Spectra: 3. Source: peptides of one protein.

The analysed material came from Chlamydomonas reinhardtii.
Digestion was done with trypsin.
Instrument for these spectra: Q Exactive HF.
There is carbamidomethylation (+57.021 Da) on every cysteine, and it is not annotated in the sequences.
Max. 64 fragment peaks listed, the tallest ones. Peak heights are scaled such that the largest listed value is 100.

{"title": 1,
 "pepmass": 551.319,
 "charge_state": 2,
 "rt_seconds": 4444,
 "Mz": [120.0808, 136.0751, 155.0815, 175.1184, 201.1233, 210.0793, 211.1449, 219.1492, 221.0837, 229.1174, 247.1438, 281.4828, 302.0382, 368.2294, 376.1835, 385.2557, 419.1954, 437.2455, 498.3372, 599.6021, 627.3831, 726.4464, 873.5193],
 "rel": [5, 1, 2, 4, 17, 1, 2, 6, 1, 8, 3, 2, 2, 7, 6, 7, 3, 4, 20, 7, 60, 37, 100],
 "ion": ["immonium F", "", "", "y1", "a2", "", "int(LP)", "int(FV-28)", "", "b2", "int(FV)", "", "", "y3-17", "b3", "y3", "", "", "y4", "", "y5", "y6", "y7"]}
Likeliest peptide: DIFVELPIR
Probability: 99%

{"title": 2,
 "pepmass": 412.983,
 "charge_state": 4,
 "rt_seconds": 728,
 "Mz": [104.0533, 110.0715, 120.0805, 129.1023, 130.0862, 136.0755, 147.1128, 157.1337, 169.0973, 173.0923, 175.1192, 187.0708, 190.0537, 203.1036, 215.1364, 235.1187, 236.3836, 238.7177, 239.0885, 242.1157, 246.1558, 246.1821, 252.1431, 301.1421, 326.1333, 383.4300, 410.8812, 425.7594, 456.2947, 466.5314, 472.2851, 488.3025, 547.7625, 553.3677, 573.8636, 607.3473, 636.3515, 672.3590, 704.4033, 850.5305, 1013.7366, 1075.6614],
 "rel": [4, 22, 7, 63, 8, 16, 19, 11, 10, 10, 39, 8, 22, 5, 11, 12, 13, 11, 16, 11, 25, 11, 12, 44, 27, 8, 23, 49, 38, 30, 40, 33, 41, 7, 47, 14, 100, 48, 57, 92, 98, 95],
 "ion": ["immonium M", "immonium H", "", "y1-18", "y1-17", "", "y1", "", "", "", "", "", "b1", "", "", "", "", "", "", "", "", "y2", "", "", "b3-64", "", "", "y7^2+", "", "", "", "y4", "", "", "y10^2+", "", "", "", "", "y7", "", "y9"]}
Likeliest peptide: [Acetyl]-M[Oxidation]EAIAPKPHKELVK
Probability: 99%

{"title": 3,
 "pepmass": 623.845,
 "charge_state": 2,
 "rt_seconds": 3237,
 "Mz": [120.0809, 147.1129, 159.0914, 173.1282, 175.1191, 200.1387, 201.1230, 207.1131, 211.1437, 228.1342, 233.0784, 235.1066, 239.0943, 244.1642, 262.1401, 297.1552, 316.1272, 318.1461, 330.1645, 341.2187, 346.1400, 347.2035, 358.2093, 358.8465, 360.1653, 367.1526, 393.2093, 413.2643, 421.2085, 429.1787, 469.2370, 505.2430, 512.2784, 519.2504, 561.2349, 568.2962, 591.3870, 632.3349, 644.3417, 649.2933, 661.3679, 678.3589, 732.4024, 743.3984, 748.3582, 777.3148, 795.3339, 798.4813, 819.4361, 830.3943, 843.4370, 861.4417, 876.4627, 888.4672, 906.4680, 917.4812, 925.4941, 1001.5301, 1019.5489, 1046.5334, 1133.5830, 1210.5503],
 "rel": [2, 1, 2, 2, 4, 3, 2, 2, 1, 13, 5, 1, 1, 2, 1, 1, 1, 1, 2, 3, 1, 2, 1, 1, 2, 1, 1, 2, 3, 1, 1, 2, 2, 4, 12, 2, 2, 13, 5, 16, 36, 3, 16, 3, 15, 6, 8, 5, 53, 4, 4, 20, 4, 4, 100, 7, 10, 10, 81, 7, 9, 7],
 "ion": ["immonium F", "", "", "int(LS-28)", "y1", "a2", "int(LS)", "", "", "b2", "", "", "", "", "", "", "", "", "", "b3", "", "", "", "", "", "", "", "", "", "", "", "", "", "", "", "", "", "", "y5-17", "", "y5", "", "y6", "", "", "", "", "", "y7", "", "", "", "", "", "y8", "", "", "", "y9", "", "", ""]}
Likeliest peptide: LNLSSAPFLER
Probability: 99%

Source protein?
Eukaryotic translation initiation factor 3 subunit H (CHLRE_16g676314v5, A8JBC8).

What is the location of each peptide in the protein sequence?
MEAIAPKPHKELVK (1-14), DIFVELPIR (174-182), LNLSSAPFLER (210-220).

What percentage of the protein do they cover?
In residues: 34 of 330, or 10%.